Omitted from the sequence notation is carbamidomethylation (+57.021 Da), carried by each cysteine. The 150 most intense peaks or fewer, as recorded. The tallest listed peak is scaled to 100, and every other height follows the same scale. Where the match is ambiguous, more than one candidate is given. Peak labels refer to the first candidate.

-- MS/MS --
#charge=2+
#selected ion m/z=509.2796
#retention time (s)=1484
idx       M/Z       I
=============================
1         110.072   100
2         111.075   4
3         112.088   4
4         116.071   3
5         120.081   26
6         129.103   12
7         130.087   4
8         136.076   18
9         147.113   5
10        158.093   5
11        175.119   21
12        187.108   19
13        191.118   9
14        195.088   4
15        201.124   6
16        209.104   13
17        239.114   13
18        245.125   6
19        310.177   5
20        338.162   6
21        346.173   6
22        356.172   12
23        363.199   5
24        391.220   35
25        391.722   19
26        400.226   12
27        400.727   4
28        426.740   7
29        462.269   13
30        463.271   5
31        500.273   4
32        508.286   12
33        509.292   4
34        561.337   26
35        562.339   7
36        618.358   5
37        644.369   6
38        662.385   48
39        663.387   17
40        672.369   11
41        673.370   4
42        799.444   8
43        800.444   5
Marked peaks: 110.072 (immonium H) | 111.075 (immonium H 13C) | 112.088 (immonium R-NH3) | 120.081 (immonium F) | 158.093 (y1-NH3) | 175.119 (y1) | 191.118 (a2) | 201.124 (internal TV) | 209.104 (internal AH) | 239.114 (internal HT) | 245.125 (y2-NH3) | 338.162 (b3-H2O) | 346.173 (y3-NH3) | 356.172 (b3) | 363.199 (y3) | 391.220 (y7-H2O^2) | 391.722 (y7-H2O^2 13C) | 400.226 (y7^2) | 400.727 (y7^2 13C) | 426.740 (y8-H2O^2) | 462.269 (y4) | 463.271 (y4 13C) | 500.273 (prec-H2O^2) | 561.337 (y5) | 562.339 (y5 13C) | 644.369 (y6-H2O) | 662.385 (y6) | 663.387 (y6 13C) | 799.444 (y7) | 800.444 (y7 13C)
Peptide call: FAHTVVTSR, very strong
Mods: none | Molecular formula: C45H72N14O13 | Monoisotopic mass: 1016.5403 Da | Mass error: +4.2 ppm | From protein: Inter-alpha-trypsin inhibitor heavy chain 4 (ITIH4, A0A3Q2H3F6) | Position in protein: 124-132 | Protein's organism: Equus caballus | Order taken from the database: F1-A2, T7-S8

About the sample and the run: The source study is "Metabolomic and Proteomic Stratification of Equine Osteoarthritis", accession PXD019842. The sample was prepared from Equus caballus. Cleaved with trypsin. Spectra were acquired on Q Exactive.